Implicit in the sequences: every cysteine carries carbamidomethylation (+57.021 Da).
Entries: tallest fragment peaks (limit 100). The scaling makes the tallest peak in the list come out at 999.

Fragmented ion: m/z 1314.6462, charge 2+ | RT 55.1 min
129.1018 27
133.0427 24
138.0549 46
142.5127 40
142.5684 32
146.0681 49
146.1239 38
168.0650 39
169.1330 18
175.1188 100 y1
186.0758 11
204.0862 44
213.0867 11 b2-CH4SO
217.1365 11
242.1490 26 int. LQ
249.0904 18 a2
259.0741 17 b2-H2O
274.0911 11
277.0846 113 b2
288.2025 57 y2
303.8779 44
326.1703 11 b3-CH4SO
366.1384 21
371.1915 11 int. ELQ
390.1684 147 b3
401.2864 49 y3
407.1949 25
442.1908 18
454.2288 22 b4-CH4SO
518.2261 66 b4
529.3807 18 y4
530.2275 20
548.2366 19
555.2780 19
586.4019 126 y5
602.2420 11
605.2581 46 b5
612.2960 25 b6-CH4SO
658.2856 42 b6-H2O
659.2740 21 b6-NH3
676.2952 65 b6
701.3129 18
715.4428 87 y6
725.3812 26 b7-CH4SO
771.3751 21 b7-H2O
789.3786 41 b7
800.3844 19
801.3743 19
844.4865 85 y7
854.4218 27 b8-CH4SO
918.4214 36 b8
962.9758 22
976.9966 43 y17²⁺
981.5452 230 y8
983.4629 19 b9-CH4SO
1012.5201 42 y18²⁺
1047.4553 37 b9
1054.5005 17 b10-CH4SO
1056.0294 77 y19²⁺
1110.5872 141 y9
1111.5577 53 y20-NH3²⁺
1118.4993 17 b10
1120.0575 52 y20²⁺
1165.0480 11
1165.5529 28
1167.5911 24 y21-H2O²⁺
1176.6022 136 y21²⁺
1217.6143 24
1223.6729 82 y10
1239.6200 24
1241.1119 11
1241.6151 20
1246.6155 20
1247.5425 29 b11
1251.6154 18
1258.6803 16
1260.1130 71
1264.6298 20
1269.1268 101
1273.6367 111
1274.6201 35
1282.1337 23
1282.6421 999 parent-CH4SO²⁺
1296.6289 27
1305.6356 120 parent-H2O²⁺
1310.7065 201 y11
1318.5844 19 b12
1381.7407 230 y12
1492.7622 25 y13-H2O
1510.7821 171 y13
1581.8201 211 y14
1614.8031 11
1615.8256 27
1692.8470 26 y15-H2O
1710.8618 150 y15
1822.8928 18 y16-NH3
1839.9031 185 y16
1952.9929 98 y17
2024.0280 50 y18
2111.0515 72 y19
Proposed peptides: {"M(+15.99)ELQSALEEAEASLEHEEGKILR": "high"}
Chemical formula: C110H182N30O42S
Theoretical neutral mass: 2627.2749 Da
Cleavages seen: 21 of 22
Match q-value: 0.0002

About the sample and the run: organism=Homo sapiens. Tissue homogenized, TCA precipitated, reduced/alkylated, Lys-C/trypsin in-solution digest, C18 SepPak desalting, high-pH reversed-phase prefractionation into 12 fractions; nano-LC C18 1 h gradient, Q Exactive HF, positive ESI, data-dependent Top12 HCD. The sample: material: right atrium biopsy; clinical group: mitral valve regurgitation; fraction: 12. Proteolytic enzyme: trypsin. Fragmentation technique: HCD.